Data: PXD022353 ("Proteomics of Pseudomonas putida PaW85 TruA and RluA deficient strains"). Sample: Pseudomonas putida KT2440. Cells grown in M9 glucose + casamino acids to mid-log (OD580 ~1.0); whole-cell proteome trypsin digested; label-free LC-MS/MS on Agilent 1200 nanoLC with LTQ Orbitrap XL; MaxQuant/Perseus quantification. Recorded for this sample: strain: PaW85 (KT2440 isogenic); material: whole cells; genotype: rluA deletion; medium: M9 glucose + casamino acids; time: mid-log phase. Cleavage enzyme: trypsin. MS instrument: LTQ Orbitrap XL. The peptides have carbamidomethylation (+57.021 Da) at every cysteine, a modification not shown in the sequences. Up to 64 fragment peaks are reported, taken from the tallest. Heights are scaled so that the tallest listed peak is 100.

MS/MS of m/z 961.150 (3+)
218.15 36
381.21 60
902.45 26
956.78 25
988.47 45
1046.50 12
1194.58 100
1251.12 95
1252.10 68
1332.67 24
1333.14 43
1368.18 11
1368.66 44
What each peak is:
ion	m/z
y2	218.15
y3	381.21
b16++	902.45
b18++	988.47
b23++	1194.58
b24++	1251.12
b25++	1332.67
b26++	1368.18
ID: VLLAEAYREAEETRGDGDAQAAAIYAK
Posterior probability: 60%
Other possibilities: none
Observed mass: 2880.428 Da